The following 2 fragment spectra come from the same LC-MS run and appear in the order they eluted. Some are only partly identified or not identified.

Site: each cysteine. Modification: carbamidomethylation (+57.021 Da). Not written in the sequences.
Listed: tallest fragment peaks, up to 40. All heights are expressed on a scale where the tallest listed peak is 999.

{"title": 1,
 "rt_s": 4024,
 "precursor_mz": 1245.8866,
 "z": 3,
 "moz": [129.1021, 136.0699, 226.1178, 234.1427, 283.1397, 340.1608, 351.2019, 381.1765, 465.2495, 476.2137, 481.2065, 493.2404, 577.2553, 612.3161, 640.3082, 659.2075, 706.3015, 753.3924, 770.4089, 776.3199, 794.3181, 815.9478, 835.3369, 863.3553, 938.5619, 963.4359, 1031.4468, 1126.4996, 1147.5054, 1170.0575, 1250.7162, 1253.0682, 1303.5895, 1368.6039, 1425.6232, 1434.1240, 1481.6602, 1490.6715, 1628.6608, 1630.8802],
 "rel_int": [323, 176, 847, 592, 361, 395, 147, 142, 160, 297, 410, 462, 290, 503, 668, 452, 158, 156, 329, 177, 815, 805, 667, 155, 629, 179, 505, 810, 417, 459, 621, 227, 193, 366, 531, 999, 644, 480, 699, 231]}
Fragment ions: y_2 = 234.14 | y_5 = 577.26 | y_6 = 706.30 | y_7 = 835.34 | y_8 = 963.44 | y_9 = 1126.50 | y_13 = 1628.66 | y_19^2 = 1170.06 | b_7 = 770.41 | y_1-H2O = 129.10 | b_5-NH3 = 493.24 | b_6-NH3 = 640.31 | b_7-NH3 = 753.39 | int GPQ = 283.14 | int PQN = 340.16
Suggested sequence: LGPQNFIDETS(ph)DIENLLKEEEDYKEENNDSK, probability 45%; LGPQNFIDET(ph)SDIENLLKEEEDYKEENNDSK, probability 45%
Organism: Homo sapiens | Neutral mass: 3734.638 Da

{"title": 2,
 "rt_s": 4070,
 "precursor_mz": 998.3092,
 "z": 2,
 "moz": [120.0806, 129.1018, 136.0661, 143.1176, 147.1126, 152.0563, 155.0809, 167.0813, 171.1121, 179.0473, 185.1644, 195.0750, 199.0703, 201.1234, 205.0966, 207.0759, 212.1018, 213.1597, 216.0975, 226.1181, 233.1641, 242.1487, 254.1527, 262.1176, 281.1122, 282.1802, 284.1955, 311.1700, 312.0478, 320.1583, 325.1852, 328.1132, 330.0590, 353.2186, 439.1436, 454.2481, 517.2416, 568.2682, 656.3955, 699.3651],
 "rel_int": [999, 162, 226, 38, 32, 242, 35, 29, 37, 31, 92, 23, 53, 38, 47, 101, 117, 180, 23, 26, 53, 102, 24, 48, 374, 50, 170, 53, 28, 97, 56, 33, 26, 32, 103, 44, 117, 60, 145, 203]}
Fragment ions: y_2 = 281.11 | b_3-H3PO4 = 328.11 | int GFG = 262.12 | imm F = 120.08
Suggested sequence: EES(ph)EES(ph)DEDMGFGLFD, probability 60%
Neutral mass: 1994.604 Da

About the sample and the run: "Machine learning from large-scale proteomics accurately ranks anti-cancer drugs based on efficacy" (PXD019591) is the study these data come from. Species: Homo sapiens. The sample: material: cancer cell line. Proteolysis was carried out with trypsin. Instrument used: Q Exactive Plus.